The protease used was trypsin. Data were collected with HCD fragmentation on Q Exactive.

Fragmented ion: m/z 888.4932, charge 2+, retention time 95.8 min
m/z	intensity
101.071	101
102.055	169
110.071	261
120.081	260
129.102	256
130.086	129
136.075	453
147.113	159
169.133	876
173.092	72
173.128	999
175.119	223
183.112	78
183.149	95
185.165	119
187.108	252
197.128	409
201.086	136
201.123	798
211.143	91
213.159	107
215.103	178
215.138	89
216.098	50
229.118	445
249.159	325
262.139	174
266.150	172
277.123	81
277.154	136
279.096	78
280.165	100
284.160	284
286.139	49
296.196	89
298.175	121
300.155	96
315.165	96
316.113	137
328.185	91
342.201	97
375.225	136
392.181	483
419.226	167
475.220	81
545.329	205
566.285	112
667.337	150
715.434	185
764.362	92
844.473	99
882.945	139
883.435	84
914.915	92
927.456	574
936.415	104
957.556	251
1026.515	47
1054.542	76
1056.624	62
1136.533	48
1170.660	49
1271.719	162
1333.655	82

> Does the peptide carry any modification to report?
None.

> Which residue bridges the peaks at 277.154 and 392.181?
Measured gap 115.027 versus residue mass 115.027: a match to aspartate (D).

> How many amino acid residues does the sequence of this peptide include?
It has 16 residues.

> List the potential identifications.
IYDITNVLEGIGLIDK
Estimated confidence: 99%

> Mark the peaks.
ion	m/z
immonium E	102.055
y(1)-H2O	129.102
y(1)-NH3	130.086
immonium Y	136.075
y(1)	147.113
a(2)	249.159
y(2)	262.139
b(2)	277.154
internal LEG	300.155
internal TNV	315.165
internal VLE	342.201
y(3)	375.225
b(3)	392.181
y(5)	545.329
y(7)	715.434
y(8)	844.473
y(9)	957.556
y(10)	1056.624
y(11)	1170.660
y(12)	1271.719

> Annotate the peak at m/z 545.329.
m/z 545.329 is y(5): the last 5 residues (GLIDK), charge 1+.

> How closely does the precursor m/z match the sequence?
Against the calculated m/z of 888.4931, the error is +0.1 ppm.